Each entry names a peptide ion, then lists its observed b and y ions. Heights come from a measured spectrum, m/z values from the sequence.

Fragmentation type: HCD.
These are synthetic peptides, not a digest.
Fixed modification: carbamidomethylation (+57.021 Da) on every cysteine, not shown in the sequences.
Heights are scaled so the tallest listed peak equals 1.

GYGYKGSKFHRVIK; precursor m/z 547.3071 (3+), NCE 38
147.113	1.000 <y1>
710.415	0.690 <y12(2+)>
536.325	0.590 <y9(2+)>
221.092	0.570 <b2>
600.372	0.570 <y10(2+)>
652.425	0.530 <y5>
799.494	0.400 <y6>
1071.642	0.390 <y9>
278.114	0.380 <b3>
515.366	0.240 <y4>
326.716	0.180 <y5(2+)>
400.250	0.140 <y6(2+)>
681.904	0.140 <y11(2+)>
260.197	0.130 <y2>
641.328	0.100 <b11(2+)>
1014.621	0.100 <y8>
927.589	0.080 <y7>
464.298	0.060 <y7(2+)>
690.862	0.060 <b12(2+)>
359.265	0.050 <y3>
507.814	0.050 <y8(2+)>
626.293	0.050 <b6>
285.140	0.040 <b5(2+)>
747.404	0.040 <b13(2+)>
1199.737	0.040 <y10>
494.748	0.020 <b9(2+)>

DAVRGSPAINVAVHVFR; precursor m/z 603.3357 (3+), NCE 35
754.384	1.000 <b8>
728.420	0.740 <y6>
175.119	0.660 <y1>
558.315	0.520 <y4>
657.383	0.440 <y5>
981.511	0.380 <b10>
867.468	0.300 <b9>
941.532	0.270 <y8>
279.661	0.230 <y4(2+)>
586.294	0.230 <b6>
421.256	0.220 <y3>
827.489	0.190 <y7>
322.187	0.130 <y2>
491.259	0.130 <b10(2+)>
329.195	0.100 <y5(2+)>
342.177	0.100 <b7(2+)>
364.714	0.100 <y6(2+)>
540.793	0.090 <b11(2+)>
187.071	0.070 <b2>
377.696	0.070 <b8(2+)>
434.238	0.070 <b9(2+)>
471.269	0.050 <y8(2+)>
293.651	0.040 <b6(2+)>
527.811	0.040 <y9(2+)>
683.347	0.040 <b7>
694.376	0.040 <b14(2+)>
1151.617	0.040 <b12>
414.248	0.030 <y7(2+)>
576.312	0.030 <b12(2+)>
1054.616	0.030 <y9>
1080.580	0.030 <b11>
1250.685	0.030 <b13>
286.140	0.020 <b3>

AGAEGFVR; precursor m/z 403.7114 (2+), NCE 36
478.277	1.000 <y4>
129.066	0.620 <b2>
175.119	0.550 <y1>
607.320	0.490 <y5>
735.378	0.280 <y7>
678.357	0.180 <y6>
274.187	0.150 <y2>
200.103	0.140 <b3>
421.256	0.100 <y3>
304.164	0.040 <y5(2+)>

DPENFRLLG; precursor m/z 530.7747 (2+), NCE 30
719.420	1.000 <y6>
473.261	0.780 <y8(2+)>
848.462	0.780 <y7>
213.087	0.500 <b2>
605.377	0.500 <y5>
872.426	0.360 <b7>
380.175	0.320 <b6(2+)>
342.130	0.300 <b3>
436.717	0.270 <b7(2+)>
458.309	0.270 <y4>
189.123	0.230 <y2>
759.342	0.150 <b6>
493.259	0.130 <b8(2+)>
456.173	0.120 <b4>
302.207	0.030 <y3>
945.515	0.030 <y8>
603.241	0.020 <b5>

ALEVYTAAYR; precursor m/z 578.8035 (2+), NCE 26
744.367	1.000 <y6>
185.128	0.610 <b2>
314.171	0.580 <b3>
843.436	0.510 <y7>
972.479	0.500 <y8>
581.304	0.460 <y5>
480.257	0.220 <y4>
413.239	0.170 <b4>
409.219	0.140 <y3>
338.182	0.070 <y2>
372.687	0.060 <y6(2+)>
175.119	0.030 <y1>
576.303	0.030 <b5>
486.743	0.020 <y8(2+)>
543.285	0.020 <y9(2+)>
677.350	0.020 <b6>

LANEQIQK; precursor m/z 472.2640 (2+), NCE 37
185.128	1.000 <b2>
275.171	0.871 <y2>
388.255	0.871 <y3>
759.400	0.871 <y6>
830.437	0.791 <y7>
147.113	0.516 <y1>
516.314	0.387 <y4>
645.357	0.339 <y5>
556.273	0.290 <b5>
299.171	0.177 <b3>
428.214	0.129 <b4>